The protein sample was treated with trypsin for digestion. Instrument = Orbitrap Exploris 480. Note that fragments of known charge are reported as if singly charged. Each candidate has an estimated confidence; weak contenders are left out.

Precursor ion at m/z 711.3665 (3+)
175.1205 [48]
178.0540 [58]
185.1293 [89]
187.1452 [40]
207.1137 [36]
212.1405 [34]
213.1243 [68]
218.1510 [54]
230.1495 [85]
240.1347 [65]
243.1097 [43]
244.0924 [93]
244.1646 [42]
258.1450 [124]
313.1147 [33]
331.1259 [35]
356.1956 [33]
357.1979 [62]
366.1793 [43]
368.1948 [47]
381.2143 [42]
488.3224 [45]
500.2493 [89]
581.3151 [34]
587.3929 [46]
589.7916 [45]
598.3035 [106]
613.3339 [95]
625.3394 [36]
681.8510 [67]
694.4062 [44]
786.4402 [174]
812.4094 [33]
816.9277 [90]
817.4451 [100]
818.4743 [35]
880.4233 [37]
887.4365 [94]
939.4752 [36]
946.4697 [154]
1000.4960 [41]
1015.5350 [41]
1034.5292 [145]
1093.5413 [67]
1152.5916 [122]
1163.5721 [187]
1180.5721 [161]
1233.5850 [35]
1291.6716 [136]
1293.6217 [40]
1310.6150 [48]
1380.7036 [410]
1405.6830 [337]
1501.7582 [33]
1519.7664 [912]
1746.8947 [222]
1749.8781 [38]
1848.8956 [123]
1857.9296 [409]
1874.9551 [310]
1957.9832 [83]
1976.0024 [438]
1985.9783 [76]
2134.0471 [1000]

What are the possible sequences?
(+57.02)-VTQNLPMKEGC(+57.02)TEVSLLR (prob. 85%)

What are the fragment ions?
y13 (1519.7664), y17 (1976.0024), y16-NH3 (1857.9296), y12-NH3 (1405.6830), y16 (1874.9551), y15 (1746.8947), y10 (1163.5721), y9 (1034.5292), y11 (1291.6716), b2 (258.1450), b5 (613.3339), y14^2 (816.9277), b4 (500.2493), a2 (230.1495), b17 (1957.9832), b2-H2O (240.1347), internal-PMK (357.1979), y1 (175.1205), b3-H2O (368.1948), y5 (587.3929), y4 (488.3224), internal-QN (243.1097), y13-H2O (1501.7582), internal-QNL (356.1956)

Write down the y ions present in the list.
y1, y4, y5, y9, y10, y11, y13, y14, y15, y16 and y17.

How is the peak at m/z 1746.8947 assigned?
For m/z 1746.8947, the assignment is y15: the last 15 residues (NLPMKEGCTEVSLLR), charge 1+.